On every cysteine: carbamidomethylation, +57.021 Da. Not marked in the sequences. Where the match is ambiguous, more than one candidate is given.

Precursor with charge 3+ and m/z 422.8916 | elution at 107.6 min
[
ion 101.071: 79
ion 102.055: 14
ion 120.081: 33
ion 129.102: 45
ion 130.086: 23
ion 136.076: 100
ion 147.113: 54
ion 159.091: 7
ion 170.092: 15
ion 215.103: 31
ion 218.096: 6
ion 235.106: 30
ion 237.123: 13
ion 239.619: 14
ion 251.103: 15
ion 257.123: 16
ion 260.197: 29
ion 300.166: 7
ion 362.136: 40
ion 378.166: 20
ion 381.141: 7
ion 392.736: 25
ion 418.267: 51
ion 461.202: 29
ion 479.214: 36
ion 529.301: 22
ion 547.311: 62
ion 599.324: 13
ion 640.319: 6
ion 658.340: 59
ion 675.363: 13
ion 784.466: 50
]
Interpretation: VDYTLQEGTLK
Reliability: moderate
Alternative assignments: VDYTIQEGTLK (very low)
Leucine and isoleucine cannot be told apart here.
Measured neutral mass: 1265.653 Da
Ion assignments, taking the likeliest candidate:
- imm(Q), 101.071
- imm(E), 102.055
- y1-18, 129.102
- y1-17, 130.086
- imm(Y), 136.076
- y1, 147.113
- b2, 215.103
- y2, 260.197
- b3, 378.166
- y4, 418.267
- b4-18, 461.202
- b4, 479.214
- y5-18, 529.301
- y5, 547.311
- y6-17, 658.340
- y6, 675.363

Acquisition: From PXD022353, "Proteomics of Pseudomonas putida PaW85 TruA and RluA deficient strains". Species of origin: Pseudomonas putida KT2440. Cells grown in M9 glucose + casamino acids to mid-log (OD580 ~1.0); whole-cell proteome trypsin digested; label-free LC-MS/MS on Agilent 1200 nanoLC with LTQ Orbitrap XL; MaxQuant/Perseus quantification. The sample: strain: PaW85 (KT2440 isogenic); material: whole cells; genotype: truA deletion; medium: M9 glucose + casamino acids; time: mid-log phase. Cleavage enzyme: trypsin. Which instrument? LTQ Orbitrap XL.